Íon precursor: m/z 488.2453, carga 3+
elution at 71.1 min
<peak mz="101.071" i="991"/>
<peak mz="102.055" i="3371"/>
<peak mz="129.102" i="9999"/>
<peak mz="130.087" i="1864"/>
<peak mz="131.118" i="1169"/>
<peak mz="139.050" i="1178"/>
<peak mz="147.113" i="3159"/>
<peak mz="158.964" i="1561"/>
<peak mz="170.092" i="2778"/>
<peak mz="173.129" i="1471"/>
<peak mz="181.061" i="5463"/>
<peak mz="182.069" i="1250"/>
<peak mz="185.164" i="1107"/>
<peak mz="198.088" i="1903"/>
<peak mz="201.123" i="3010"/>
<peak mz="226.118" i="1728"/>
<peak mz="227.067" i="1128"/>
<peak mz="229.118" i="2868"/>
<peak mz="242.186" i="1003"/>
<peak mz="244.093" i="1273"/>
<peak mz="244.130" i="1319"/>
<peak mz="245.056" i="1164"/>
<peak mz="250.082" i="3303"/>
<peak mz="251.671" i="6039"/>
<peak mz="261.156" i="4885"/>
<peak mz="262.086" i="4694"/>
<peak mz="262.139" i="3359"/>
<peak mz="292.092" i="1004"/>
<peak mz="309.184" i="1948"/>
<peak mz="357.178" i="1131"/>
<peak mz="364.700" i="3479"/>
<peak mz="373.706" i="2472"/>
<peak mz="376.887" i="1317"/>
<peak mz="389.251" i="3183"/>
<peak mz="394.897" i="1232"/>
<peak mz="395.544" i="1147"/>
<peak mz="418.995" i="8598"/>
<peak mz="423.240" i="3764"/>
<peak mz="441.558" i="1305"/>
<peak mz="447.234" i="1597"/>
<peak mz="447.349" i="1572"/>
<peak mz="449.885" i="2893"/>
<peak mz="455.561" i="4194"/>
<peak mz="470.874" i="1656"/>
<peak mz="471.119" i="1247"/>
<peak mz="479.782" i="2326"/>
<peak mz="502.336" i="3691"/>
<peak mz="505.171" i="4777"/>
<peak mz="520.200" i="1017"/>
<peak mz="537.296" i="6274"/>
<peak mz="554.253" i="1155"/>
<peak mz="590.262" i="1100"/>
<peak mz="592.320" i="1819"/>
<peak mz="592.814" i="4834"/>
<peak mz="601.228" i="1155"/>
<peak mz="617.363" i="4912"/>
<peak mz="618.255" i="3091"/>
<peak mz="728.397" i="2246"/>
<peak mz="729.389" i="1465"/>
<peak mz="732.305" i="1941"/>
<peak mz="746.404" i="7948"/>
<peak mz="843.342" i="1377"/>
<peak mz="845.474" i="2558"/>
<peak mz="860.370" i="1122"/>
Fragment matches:
- y1, 147.113
- y2, 261.156
- y3, 389.251
- y4, 502.336
- y4 2+, 251.671
- y5, 617.363
- y5 2+, 309.184
- y6, 746.404
- y6 2+, 373.706
- y7, 845.474
- y7 2+, 423.240
- y8 2+, 479.782
- y9 2+, 537.296
- b2, 262.086
- b4, 505.171
- b5, 618.255
- y1-H2O, 129.102
- y1-NH3, 130.087
- y2-NH3, 244.130
- y6-H2O, 728.397
- y6-H2O 2+, 364.700
- y10-H2O 2+, 592.320
- y10-NH3 2+, 592.814
- b2-CH4SO, 198.088
- b2-NH3, 245.056
- b5-CH4SO, 554.253
- b5-NH3, 601.228
- a5, 590.262
- int(DL-CO), 201.123
- int(DL), 229.118
- int(LK), 242.186
- int(QD), 244.093
- int(QDL), 357.178
- imm(Q), 101.071
- imm(E), 102.055
Candidates:
1. NM[Oxidation]QDLVEDLKNK (99%)
Elemental formula: C60H103N17O23S
Matched intensity: 65%
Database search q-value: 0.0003
Protein's organism: Homo sapiens

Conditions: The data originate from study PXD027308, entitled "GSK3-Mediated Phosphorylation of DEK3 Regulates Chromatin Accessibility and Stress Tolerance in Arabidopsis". Sampled organism(s): Arabidopsis thaliana. Recorded for this sample: material: seedling nuclei; time: 10 days old; genotype: DEK3-GFP wild type; treatment: GFP immunoprecipitation; extract: anti-GFP pull-down of cross-linked nuclear extract. Proteins were proteolysed with trypsin. Data were collected with HCD fragmentation on Q Exactive.